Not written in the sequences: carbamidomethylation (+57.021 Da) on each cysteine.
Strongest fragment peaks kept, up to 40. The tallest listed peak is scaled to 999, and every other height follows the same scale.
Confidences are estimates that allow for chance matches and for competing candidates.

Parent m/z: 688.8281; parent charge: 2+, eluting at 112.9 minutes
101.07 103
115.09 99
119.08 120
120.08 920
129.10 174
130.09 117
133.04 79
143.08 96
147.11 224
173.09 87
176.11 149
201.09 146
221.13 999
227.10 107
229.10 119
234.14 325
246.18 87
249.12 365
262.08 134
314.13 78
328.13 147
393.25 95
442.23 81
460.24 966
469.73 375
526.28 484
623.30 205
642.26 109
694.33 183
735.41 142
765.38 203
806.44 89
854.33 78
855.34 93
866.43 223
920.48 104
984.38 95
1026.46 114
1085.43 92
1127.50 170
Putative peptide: no reliable match
Measured neutral mass: 1375.642 Da

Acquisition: The study covers Mycobacterium tuberculosis and Homo sapiens. For digestion, trypsin was used. Fragment spectra were generated by HCD and measured on Q Exactive.